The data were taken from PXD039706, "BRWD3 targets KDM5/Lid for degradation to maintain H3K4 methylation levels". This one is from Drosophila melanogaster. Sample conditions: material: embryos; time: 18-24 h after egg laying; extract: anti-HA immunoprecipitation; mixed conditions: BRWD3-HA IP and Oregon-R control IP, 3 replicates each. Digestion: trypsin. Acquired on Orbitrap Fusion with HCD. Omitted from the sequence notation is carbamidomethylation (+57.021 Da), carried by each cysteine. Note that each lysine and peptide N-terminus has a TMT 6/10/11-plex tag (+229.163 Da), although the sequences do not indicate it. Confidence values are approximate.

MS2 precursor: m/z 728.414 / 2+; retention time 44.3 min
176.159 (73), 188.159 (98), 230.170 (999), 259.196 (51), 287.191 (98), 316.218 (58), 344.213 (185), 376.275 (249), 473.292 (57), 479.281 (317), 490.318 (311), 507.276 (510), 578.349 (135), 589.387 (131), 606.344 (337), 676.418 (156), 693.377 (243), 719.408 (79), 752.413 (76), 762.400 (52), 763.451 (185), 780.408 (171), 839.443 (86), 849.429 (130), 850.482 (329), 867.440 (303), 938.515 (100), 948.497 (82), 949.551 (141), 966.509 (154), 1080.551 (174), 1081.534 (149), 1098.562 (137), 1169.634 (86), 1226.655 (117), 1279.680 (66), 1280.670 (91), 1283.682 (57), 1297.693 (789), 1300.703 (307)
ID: GGYVSSSVNK (confident)
Modified residues: only the fixed ones; Molecular formula: C58[13C]8H108N14[15N]2O20; Theoretical neutral mass: 1454.8135 Da; Explained intensity: 76%; Bond coverage: 9 of 9; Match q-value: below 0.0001; Species: Drosophila melanogaster; Precursor neutral mass: 1454.813 Da; Residues whose order the peaks leave open: none
Annotated peaks: whole tag at 230.170, a1+ at 259.196, b1+ at 287.191, a2+ at 316.218, b2+ at 344.213, y1+ at 376.275, y2-NH3+ at 473.292, a3+ at 479.281, y2+ at 490.318, b3+ at 507.276, a4+ at 578.349, y3+ at 589.387, b4+ at 606.344, y4+ at 676.418, b5+ at 693.377, p-H2O++ at 719.408, a6+ at 752.413, b6-H2O+ at 762.400, y5+ at 763.451, b6+ at 780.408, a7+ at 839.443, b7-H2O+ at 849.429, y6+ at 850.482, b7+ at 867.440, a8+ at 938.515, b8-H2O+ at 948.497, y7+ at 949.551, b8+ at 966.509, b9+ at 1080.551, y9+ at 1169.634